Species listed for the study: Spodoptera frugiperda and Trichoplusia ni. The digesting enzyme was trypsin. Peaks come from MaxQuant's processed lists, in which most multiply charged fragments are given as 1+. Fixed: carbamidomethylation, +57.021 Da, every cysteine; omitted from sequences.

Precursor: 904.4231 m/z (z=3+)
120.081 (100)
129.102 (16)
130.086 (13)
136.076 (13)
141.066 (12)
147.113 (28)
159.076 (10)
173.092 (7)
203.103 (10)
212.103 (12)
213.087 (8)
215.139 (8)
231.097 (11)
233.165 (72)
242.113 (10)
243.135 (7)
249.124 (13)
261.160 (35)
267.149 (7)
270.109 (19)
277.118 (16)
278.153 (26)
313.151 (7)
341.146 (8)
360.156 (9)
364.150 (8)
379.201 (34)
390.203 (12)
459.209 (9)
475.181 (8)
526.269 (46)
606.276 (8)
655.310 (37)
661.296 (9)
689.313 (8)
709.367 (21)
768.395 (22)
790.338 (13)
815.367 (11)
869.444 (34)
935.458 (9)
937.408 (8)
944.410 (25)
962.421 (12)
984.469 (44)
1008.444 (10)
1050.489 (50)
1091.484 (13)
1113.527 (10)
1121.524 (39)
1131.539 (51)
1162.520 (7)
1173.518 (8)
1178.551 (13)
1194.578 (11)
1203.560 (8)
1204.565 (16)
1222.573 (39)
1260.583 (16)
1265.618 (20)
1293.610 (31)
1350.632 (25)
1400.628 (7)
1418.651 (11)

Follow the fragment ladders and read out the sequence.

Since the precursor at m/z 904.4231 has charge 3+, its neutral mass is 2710.247 Da.

The y-ion series, read from the C-terminus, with a start of 19.018 (water plus a proton):
y1 147.113: +128.095 = K
y2 278.153: +131.040 = M
y3 379.201: +101.048 = T
y4 526.269: +147.068 = F
y5 655.310: +129.041 = E
y6 768.395: +113.085 = L/I
y7 869.444: +101.049 = T
y8 984.469: +115.025 = D
y9 1131.539: +147.070 = F
y10 1260.583: +129.044 = E
y12 1418.651: +158.068 = a gap that could be A + S, or G + T
From: last y ion; to: whole peptide (MH+); difference: 1292.60 = a gap of unknown composition

We read the b series from the N-terminus, starting from a proton (1.007):
b2 261.160: +260.153 = a gap that could be F + L/I
b3 390.203: +129.043 = E
b5 709.367: +319.164 = a gap that could be R + Y
b7 935.458: +226.091 = a gap that could be E + P
b8 1050.489: +115.031 = D
b9 1121.524: +71.035 = A
b10 1222.573: +101.049 = T
b11 1293.610: +71.037 = A
b12 1350.632: +57.022 = G

Between the cleavages of b 1350.632 and y 1260.583, by the precursor mass: 101.05 = T

Putting the steps together: [260.153]E[319.164][226.091]DATAGTEFDTLEFTMK. This is not a full sequence. Any L could be I.

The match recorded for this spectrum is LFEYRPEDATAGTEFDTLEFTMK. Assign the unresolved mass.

The gap of 260.153 is LF, calculated 260.152.
The gap of 319.164 is YR, calculated 319.164.
The gap of 226.091 is PE, calculated 226.095.
Whole peptide: calculated 2710.247 Da, measured 2710.247.

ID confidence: very strong
Assigned peaks: 120.08 is imm(F), 129.10 is y1-H2O, 130.09 is y1-NH3, 136.08 is imm(Y), 141.07 is int. GT-H2O, 147.11 is y1, 159.08 is int. GT, 173.09 is int. AT, 203.10 is int. TE-CO, 213.09 is int. TE-H2O, 215.14 is int. TL, 231.10 is int. TE, 233.17 is a2, 243.14 is int. LE, 249.12 is int. FT, 261.16 is b2, 277.12 is int. FE, 278.15 is y2, 364.15 is int. FDT, 379.20 is y3, 390.20 is b3, 459.21 is int. DTLE, 526.27 is y4, 655.31 is y5, 709.37 is b5, 768.40 is y6, 869.44 is y7, 935.46 is b7, 944.41 is y17-H2O++, 984.47 is y8, 1050.49 is b8, 1113.53 is y9-H2O, 1121.52 is b9, 1131.54 is y9, 1194.58 is a10, 1204.57 is b10-H2O, 1222.57 is b10, 1260.58 is y10, 1265.62 is a11, 1293.61 is b11, 1350.63 is b12, 1400.63 is y12-H2O, 1418.65 is y12